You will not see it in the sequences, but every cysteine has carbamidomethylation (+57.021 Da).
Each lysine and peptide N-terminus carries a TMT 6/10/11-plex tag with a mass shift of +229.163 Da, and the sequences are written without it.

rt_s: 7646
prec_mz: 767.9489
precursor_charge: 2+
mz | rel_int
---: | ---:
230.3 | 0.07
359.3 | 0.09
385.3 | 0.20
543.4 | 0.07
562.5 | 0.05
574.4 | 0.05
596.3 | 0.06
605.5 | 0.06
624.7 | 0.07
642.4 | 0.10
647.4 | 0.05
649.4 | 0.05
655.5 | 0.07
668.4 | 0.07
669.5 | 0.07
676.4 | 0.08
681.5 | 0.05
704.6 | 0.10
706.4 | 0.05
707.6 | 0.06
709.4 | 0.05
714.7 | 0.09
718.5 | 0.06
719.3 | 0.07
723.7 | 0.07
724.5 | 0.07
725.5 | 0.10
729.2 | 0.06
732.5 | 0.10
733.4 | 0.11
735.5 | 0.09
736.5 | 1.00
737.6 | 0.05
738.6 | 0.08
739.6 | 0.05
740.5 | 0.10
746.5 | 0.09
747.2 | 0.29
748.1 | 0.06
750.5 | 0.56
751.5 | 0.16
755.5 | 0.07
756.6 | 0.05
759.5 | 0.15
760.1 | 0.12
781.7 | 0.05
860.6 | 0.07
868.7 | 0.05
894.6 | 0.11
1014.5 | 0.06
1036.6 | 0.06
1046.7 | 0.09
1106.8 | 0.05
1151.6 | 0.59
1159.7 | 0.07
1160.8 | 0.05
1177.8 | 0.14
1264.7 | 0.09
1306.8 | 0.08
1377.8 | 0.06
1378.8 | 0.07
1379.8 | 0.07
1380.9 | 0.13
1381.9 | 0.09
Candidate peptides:
1) M[+15.9949]LVDLLNDK 25%
2) EVM[+15.9949]IVGVGEK 5%
3) none of these 70%
The fragments do not clearly separate these candidates.
Neutral mass: 1533.883 Da
Ions assigned for the first candidate: 359.3 y(1)-NH3; 605.5 y(3); 676.4 a(4); 704.6 b(4); 718.5 y(4); 1159.7 b(8); 1160.8 b(8) isotope

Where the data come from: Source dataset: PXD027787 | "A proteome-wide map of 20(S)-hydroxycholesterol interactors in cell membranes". Material from Mus musculus was analysed. Sample conditions: strain: NIH3T3; material: cell lysate; extract: biotinylated 20(S)-hydroxycholesterol probe pulldown; method: TMT10plex labelling, real-time search. Peptides were generated by digestion with trypsin. Precursors were fragmented using CID. MS2 resolution: low (0.5 m/z tolerance).